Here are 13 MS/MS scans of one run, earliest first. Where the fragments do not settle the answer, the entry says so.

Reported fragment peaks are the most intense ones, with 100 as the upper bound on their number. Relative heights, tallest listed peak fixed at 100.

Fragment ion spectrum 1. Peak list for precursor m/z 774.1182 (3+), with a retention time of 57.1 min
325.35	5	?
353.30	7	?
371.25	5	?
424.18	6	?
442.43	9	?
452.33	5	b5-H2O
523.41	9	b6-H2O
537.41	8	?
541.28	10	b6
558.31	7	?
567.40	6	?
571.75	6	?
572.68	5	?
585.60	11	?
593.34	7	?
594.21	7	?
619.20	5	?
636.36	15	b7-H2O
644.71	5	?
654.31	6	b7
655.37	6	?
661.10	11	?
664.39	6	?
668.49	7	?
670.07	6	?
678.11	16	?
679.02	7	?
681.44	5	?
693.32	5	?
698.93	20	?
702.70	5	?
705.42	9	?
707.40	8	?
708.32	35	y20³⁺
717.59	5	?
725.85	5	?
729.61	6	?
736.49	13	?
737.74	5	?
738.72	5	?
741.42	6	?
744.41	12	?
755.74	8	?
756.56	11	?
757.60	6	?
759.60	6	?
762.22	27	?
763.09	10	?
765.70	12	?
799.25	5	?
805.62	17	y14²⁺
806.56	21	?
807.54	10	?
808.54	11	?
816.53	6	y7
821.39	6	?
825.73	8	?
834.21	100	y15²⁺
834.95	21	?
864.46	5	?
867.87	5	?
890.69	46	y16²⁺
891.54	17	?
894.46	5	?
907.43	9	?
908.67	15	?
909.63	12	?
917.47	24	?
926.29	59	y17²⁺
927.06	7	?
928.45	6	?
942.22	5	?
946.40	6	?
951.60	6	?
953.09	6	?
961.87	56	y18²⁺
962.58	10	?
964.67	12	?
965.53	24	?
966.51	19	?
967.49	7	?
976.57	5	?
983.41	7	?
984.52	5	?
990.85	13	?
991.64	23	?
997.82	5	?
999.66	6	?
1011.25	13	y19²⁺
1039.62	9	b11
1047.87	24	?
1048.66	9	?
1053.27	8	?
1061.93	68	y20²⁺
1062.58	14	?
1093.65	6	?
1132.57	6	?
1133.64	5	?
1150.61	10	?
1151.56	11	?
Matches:
1. VVTVAALGTNISIHKDEIGKVR (highly likely, 90%)
Formula: C102H178N30O31; Matched intensity: 37%; Backbone bonds with an ion: 9 of 21; Protein: IgGFc-binding protein (FCGBP, Q9Y6R7); Residues whose order the peaks leave open: T9-I11, S12-K15, D16-R22

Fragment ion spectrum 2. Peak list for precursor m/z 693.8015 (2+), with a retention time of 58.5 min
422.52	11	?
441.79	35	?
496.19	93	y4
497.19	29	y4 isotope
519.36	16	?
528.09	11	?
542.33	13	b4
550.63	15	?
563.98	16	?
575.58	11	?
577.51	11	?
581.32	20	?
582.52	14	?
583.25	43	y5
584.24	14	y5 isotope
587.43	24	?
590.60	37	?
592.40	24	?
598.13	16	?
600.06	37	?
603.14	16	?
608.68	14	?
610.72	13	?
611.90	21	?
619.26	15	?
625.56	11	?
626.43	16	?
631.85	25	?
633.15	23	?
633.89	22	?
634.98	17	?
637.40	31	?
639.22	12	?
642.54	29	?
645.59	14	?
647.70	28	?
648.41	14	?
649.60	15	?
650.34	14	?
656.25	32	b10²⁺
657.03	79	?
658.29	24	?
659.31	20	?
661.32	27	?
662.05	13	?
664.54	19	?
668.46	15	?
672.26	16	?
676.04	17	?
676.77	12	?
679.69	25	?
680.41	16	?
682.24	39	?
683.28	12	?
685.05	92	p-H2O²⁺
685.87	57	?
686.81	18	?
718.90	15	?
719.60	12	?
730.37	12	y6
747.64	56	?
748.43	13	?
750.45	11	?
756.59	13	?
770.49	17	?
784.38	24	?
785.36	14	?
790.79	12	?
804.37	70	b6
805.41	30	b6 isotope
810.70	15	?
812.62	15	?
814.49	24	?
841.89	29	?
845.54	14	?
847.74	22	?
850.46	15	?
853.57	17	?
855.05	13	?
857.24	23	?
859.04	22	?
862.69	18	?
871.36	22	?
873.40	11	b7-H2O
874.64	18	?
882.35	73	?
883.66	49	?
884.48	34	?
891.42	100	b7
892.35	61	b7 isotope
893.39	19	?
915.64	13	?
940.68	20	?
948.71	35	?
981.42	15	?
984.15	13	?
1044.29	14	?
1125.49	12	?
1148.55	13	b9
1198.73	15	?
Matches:
1. WRAQDFSPC(+57.02)YG (almost certain, 99%)
Formula: C62H83N17O18S; Matched intensity: 25%; Backbone bonds with an ion: 6 of 10; Protein: IgGFc-binding protein (FCGBP, Q9Y6R7); Protein positions: 5395-5405; Residues whose order the peaks leave open: W1-Q4, P8-C9

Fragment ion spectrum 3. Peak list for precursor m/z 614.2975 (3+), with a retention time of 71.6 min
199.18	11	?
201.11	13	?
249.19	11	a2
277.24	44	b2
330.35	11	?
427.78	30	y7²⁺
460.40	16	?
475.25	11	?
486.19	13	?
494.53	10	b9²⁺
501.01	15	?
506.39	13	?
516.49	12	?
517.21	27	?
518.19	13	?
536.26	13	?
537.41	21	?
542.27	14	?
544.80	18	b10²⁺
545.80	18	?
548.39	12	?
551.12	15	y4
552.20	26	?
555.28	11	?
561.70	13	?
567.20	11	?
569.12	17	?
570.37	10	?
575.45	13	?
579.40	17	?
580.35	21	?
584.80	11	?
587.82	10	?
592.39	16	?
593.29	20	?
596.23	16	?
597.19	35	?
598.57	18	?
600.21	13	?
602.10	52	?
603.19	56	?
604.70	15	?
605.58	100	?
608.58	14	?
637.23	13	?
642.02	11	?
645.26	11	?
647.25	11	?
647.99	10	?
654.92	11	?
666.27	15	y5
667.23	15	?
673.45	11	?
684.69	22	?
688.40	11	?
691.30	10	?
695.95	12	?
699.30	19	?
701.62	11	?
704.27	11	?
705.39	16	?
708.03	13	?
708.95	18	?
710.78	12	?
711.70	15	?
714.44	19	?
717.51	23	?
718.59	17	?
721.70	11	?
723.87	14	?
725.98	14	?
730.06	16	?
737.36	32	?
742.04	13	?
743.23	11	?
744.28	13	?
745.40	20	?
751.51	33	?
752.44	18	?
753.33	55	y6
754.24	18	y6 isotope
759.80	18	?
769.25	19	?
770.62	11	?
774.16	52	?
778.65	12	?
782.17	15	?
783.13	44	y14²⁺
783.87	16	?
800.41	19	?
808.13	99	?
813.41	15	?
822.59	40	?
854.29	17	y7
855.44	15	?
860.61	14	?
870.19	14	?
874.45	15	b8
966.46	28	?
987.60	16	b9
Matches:
1. YLPVNSSLLTSDC(+57.02)SER (highly likely, 90%)
Formula: C77H125N21O29S; Matched intensity: 16%; Backbone bonds with an ion: 6 of 15; Protein: IgGFc-binding protein (FCGBP, Q9Y6R7); Protein positions: 5182-5197; Residues whose order the peaks leave open: Y1-L2, P3-L8, C13-R16

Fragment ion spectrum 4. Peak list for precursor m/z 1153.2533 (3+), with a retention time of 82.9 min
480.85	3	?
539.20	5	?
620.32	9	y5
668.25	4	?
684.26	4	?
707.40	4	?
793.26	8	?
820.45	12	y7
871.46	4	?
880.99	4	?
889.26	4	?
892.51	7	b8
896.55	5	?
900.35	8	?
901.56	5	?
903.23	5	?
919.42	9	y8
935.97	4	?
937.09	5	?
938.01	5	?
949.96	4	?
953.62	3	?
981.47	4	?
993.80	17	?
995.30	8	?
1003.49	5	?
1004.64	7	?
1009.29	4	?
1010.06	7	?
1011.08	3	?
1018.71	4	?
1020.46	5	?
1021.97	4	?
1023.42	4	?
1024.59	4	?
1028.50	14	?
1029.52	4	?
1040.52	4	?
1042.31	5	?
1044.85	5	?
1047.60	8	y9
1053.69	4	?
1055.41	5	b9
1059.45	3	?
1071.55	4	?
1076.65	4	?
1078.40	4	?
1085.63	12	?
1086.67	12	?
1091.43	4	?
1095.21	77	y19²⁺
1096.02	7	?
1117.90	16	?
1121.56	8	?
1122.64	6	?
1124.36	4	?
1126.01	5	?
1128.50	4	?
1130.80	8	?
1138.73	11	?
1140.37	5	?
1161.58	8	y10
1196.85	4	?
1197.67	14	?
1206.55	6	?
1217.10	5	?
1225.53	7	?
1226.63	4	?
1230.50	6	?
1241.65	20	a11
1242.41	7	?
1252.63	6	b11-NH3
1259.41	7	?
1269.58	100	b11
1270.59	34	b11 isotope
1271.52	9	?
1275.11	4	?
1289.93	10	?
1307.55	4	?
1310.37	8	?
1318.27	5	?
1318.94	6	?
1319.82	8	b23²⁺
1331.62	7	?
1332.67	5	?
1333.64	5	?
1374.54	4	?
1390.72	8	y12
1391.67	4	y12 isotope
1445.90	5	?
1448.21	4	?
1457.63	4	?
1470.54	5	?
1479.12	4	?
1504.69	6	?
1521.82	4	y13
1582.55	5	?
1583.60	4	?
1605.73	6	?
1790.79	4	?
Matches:
1. GQPREPQVYTLPPSQEEMTKNQVSLTC(+57.02)LVK (almost certain, 99%)
Formula: C149H245N41O49S2; Matched intensity: 40%; Backbone bonds with an ion: 10 of 29; Protein: Immunoglobulin heavy constant gamma 4 (IGHG4, P01861); Protein positions: 221-250; Residues whose order the peaks leave open: G1-V8, T10-L11, P12-E17, T19-K20, S24-L25, T26-K30

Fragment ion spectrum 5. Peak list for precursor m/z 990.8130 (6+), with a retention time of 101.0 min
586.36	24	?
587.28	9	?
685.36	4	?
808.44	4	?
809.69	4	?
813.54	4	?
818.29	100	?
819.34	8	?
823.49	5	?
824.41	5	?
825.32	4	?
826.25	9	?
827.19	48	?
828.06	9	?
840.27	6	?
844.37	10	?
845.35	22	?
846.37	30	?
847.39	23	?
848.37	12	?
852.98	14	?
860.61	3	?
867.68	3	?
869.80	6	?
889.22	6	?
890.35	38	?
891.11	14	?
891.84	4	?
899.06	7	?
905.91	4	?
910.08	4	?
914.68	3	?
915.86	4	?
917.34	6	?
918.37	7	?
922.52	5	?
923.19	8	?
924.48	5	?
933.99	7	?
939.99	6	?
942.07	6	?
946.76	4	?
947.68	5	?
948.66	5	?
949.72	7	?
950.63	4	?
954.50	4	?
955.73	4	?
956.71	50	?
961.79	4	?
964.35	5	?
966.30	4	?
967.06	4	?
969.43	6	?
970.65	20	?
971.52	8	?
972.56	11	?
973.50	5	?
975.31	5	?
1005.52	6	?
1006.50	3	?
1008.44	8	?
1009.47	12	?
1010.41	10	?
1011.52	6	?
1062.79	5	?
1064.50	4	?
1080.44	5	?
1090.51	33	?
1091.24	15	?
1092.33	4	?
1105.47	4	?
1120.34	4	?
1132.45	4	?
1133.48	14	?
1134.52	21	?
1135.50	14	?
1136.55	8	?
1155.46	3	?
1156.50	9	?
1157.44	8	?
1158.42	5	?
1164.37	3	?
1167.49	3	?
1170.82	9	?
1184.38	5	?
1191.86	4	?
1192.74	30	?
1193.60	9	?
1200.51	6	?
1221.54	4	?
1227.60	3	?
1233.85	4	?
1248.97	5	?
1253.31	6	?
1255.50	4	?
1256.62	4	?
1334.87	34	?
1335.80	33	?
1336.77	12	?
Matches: none found

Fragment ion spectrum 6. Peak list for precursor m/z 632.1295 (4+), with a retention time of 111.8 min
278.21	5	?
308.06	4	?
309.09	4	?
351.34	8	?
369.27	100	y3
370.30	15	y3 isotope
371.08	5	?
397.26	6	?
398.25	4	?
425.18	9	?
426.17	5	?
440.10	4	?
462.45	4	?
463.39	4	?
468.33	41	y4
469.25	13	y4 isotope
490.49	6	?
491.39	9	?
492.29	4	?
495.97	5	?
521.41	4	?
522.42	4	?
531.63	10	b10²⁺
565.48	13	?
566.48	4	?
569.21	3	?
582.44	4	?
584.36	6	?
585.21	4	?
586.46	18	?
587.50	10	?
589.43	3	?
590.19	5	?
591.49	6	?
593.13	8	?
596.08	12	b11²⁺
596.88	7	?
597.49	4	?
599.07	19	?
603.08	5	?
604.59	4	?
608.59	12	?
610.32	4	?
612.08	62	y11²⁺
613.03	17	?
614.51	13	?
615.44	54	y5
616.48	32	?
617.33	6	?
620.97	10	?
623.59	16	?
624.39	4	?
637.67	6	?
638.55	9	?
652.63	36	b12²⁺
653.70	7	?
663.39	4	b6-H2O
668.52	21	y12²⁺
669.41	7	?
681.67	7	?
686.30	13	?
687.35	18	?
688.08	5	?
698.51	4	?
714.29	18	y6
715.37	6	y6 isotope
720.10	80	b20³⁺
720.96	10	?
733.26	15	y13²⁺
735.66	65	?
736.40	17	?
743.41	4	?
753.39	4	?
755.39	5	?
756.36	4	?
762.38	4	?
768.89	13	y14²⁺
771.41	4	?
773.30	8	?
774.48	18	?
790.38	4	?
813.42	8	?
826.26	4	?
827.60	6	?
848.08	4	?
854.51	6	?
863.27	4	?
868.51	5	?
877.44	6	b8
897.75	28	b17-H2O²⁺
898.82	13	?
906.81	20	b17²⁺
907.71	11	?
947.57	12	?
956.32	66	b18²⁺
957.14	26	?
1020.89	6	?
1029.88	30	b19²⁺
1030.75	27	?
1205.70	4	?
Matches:
1. EKNVPLPVIAELPPKVSVFVPPR (almost certain, 99%)
Formula: C120H197N29O30; Matched intensity: 48%; Backbone bonds with an ion: 9 of 22; Protein: Immunoglobulin heavy constant mu (IGHM, P01871); Protein positions: 98-120; Residues whose order the peaks leave open: E1-V8, P13-S17, P21-R23

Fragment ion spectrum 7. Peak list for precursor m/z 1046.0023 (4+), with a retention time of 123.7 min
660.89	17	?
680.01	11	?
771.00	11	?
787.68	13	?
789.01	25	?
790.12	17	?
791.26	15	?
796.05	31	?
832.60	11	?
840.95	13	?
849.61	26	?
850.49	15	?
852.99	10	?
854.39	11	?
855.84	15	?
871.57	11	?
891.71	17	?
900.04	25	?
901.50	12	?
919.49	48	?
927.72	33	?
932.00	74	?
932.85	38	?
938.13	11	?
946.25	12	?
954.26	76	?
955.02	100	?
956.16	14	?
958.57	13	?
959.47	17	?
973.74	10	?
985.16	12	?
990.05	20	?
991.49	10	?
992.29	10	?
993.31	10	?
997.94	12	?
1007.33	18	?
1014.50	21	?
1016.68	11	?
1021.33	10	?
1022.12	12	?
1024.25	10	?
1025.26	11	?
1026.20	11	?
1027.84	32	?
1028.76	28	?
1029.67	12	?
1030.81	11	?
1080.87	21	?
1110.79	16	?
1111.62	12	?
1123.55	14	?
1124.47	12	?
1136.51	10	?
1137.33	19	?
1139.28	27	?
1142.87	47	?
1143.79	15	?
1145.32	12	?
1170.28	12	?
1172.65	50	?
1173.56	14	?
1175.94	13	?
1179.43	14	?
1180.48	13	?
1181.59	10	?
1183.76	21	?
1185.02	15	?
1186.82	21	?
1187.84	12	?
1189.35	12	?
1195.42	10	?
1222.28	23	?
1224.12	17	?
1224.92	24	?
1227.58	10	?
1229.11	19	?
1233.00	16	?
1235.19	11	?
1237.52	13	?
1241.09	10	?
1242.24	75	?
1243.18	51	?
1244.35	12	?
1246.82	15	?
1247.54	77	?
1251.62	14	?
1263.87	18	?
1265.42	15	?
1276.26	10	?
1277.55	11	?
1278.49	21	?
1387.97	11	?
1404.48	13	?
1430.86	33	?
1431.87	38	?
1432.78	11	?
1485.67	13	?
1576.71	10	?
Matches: unknown

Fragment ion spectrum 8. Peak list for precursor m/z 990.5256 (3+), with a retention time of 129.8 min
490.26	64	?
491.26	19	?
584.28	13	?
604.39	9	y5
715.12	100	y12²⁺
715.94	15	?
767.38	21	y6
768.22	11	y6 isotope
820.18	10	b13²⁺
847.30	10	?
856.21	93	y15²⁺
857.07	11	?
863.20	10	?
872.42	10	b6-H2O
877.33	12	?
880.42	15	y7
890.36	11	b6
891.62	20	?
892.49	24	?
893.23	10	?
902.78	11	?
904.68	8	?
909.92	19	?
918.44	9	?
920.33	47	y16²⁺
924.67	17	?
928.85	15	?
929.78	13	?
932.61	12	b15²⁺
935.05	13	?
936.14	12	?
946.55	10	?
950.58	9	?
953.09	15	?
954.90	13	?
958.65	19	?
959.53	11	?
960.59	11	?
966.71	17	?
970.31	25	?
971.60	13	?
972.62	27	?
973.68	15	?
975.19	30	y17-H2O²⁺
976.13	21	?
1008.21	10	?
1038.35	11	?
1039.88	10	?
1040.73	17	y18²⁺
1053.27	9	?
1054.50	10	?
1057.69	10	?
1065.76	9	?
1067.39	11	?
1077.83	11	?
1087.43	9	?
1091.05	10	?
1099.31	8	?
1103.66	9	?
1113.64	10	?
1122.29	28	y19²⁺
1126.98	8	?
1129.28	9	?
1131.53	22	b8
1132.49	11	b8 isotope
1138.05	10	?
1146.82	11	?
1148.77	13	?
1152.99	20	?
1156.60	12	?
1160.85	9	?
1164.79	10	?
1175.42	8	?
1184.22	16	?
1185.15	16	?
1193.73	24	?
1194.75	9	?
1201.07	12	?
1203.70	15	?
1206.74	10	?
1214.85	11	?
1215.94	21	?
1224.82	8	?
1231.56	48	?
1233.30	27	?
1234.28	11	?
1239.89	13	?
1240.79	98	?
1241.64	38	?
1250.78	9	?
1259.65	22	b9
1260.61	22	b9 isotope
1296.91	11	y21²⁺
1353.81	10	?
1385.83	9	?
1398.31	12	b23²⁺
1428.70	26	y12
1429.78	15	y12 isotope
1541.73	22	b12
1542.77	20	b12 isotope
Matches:
1. TYLYWYLQKPGQPPQLLIYEVSNR (almost certain, 99%)
Formula: C142H209N33O37; Matched intensity: 34%; Backbone bonds with an ion: 12 of 23; Protein: Immunoglobulin kappa variable 2D-29 (IGKV2D-29, A0A075B6S2); Protein positions: 56-79; Residues whose order the peaks leave open: T1-L3, Y4-W5, L7-Q8, P10-Q12, P14-Q15, E20-N23

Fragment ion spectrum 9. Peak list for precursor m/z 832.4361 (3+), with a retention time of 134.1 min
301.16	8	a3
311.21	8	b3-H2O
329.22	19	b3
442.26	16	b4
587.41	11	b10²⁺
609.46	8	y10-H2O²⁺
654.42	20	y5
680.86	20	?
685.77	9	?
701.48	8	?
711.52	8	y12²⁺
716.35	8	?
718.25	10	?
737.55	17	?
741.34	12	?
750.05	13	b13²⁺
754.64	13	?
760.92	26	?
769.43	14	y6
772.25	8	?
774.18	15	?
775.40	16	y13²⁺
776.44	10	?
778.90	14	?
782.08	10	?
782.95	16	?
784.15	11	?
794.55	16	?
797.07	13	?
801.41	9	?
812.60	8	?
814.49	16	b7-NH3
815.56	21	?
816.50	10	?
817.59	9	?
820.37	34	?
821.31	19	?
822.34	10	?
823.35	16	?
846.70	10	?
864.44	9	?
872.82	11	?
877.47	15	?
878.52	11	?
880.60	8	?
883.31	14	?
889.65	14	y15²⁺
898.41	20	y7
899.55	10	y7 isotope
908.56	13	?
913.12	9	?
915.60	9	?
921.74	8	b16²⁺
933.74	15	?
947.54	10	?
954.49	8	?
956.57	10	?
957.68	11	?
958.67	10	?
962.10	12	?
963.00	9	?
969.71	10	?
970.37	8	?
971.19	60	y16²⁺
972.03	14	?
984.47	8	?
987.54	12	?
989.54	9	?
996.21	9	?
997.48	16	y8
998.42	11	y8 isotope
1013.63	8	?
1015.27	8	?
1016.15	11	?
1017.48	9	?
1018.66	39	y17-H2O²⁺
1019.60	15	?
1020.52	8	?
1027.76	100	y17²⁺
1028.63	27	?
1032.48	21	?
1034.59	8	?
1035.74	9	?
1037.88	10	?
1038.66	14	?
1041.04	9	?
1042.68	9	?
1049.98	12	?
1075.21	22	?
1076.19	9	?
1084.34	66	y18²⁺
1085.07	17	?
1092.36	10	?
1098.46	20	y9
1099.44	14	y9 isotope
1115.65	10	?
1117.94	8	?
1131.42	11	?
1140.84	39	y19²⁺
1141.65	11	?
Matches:
1. NTLIIYLDKVSHTVEDC(+57.02)LSFK (almost certain, 99%)
Formula: C112H179N27O35S; Matched intensity: 39%; Backbone bonds with an ion: 13 of 20; Protein: Complement C3 (C3, Q2UVX4); Protein positions: 1440-1460; Residues whose order the peaks leave open: N1-T2, L7-D8, S11-H12, C17-K21

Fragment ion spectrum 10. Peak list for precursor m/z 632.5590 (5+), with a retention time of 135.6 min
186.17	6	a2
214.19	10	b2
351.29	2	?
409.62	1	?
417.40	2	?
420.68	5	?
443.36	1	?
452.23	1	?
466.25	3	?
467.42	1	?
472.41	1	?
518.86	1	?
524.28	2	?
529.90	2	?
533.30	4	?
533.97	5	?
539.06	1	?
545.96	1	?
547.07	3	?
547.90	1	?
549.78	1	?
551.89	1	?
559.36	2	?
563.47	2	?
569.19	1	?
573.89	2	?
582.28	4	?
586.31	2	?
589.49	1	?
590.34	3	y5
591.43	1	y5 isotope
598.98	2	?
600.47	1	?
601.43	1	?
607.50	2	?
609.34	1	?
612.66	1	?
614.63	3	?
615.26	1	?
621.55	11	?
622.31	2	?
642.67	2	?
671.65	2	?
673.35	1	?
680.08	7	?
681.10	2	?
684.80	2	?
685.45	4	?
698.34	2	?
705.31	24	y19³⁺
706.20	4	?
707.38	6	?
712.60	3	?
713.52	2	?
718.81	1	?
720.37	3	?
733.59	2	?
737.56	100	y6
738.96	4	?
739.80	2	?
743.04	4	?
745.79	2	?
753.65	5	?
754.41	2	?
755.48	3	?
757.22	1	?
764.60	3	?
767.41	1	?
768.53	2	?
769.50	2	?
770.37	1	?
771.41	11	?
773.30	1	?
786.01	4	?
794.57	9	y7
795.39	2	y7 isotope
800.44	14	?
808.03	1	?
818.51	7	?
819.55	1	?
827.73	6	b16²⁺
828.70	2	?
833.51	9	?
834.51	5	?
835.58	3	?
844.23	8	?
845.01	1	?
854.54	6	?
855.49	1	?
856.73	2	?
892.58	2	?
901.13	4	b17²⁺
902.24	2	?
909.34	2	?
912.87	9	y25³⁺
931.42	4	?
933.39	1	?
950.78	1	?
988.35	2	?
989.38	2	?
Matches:
1. NVPLPVIAELPPKVSVFVPPRDGFFGNPR (almost certain, 98%)
Formula: C150H232N38O37; Matched intensity: 41%; Backbone bonds with an ion: 8 of 28; Residues whose order the peaks leave open: N1-V2, P3-L4, P5-L10, P11-V16, V18-D22, F25-R29

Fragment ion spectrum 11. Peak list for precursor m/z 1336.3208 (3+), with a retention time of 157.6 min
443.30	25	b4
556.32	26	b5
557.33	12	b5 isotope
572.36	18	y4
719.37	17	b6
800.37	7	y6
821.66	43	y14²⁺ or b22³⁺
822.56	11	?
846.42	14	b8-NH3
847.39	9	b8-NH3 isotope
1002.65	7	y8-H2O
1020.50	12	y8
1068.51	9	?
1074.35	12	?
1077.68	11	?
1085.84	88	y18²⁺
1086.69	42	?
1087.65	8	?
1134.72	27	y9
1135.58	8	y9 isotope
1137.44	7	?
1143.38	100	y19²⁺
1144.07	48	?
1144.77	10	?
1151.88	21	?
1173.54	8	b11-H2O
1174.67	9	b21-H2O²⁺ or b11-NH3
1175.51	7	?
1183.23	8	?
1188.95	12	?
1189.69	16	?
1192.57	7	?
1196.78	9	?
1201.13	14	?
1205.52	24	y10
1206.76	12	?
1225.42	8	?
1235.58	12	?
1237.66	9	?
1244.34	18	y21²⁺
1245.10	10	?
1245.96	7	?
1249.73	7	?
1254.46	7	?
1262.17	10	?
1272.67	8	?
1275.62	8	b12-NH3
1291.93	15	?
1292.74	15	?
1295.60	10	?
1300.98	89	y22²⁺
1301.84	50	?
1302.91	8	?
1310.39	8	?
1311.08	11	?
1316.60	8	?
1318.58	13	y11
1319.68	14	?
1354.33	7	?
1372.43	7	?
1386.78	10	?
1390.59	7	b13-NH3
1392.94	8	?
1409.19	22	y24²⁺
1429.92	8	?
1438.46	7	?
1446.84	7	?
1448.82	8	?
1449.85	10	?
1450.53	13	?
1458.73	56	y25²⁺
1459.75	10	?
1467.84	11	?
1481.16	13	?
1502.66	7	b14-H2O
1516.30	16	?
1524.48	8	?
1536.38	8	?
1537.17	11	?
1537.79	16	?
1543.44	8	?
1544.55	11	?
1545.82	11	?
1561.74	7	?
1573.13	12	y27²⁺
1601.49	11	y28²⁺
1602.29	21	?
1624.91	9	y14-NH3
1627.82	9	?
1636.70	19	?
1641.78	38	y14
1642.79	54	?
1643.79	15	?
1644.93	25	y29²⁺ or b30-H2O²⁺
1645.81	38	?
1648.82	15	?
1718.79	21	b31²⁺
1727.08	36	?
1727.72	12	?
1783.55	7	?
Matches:
1. (-17.03)-QLFALYSGNDVTDISDDRFPKPPEIANGYVEHLFR (almost certain, 99%)
Formula: C183H268N46O56; Matched intensity: 46%; Backbone bonds with an ion: 18 of 34; Protein: Haptoglobin-related protein (HPR, P00739); Protein positions: 16-50; Residues whose order the peaks leave open: Q1-A4, N9-D10, T12-D13, S15-D16, R18-K21, P22-E24, G28-Y29, V30-E31, H32-R35

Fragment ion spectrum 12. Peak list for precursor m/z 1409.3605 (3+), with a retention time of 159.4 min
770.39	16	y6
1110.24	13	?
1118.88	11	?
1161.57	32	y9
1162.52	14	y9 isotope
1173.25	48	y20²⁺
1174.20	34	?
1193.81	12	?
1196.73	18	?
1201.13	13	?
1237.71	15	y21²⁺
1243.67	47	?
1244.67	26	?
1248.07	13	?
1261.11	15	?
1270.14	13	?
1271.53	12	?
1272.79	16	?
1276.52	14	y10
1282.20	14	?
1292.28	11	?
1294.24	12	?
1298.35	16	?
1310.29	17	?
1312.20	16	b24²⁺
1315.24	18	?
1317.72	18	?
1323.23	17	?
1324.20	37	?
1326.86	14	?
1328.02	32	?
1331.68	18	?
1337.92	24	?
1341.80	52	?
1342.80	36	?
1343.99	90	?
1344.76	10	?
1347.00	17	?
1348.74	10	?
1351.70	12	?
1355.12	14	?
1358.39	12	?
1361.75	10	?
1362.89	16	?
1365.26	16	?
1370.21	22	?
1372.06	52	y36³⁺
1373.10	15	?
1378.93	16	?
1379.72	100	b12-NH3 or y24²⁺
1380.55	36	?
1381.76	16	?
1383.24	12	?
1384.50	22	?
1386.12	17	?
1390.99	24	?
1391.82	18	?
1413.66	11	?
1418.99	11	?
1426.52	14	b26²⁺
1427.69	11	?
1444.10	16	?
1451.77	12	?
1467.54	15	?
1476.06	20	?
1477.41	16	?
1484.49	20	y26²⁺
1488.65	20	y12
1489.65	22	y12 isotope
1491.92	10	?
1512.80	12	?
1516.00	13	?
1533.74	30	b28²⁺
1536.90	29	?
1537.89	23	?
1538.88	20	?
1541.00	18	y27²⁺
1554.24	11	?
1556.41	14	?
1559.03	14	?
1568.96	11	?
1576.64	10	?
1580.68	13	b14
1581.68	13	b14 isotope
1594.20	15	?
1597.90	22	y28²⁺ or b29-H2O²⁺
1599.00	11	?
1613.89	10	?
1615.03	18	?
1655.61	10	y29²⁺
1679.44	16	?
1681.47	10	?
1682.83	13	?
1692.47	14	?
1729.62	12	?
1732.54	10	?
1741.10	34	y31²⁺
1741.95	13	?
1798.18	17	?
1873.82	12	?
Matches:
1. LGEFWLGNDNIHALTAQGTSELRVDLVDFEDNYQFAK (highly likely, 90%)
Formula: C190H281N49O61; Matched intensity: 27%; Backbone bonds with an ion: 14 of 36; Protein: Ficolin-2 (FCN2, Q15485); Protein positions: 170-206; Residues whose order the peaks leave open: G2-L6, G7-N8, D9-N10, H12-L14, T15-A16, G18-V24, F29-D31, N32-K37

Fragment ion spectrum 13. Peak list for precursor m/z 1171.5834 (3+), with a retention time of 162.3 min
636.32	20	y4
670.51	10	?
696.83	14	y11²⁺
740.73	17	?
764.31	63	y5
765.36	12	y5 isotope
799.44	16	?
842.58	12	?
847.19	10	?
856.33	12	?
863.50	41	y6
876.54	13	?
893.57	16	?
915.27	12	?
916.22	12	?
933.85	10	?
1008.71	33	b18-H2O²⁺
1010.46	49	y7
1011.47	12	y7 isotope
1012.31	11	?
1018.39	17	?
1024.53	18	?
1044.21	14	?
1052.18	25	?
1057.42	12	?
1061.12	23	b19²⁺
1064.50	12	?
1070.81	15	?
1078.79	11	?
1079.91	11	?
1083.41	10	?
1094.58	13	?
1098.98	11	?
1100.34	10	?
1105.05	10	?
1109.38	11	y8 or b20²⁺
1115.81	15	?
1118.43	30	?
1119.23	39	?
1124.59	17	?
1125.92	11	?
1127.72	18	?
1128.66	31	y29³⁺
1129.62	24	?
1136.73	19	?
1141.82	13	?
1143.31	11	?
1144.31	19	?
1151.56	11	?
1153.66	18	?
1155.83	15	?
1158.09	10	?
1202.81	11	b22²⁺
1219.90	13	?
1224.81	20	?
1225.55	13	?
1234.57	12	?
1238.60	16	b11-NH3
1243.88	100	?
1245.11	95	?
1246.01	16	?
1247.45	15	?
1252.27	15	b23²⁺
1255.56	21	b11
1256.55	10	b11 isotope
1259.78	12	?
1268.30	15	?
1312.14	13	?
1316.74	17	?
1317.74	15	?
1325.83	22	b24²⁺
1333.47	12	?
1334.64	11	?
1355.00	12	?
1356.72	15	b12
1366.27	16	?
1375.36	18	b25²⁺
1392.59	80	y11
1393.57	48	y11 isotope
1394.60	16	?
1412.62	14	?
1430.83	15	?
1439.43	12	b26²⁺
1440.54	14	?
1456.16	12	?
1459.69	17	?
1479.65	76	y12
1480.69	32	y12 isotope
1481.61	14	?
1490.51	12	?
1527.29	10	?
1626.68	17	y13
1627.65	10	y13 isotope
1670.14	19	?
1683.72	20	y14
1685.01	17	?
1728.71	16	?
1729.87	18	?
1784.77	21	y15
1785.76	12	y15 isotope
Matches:
1. EQLNLRESATITC(+57.02)LVTGFSPADVFVQWM(+15.99)QR (highly likely, 90%)
Formula: C154H242N42O48S2; Matched intensity: 39%; Backbone bonds with an ion: 13 of 29; Residues whose order the peaks leave open: Q2-I11, C13-V15, P20-D22, W27-R30

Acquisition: Origin (species): Homo sapiens. Sample conditions: method: Orbitrap Fusion Lumos, trypsin digest, CID. Digestion was done with trypsin. Spectra were acquired by CID fragmentation. The fragment scans are low resolution (about ±0.5 m/z).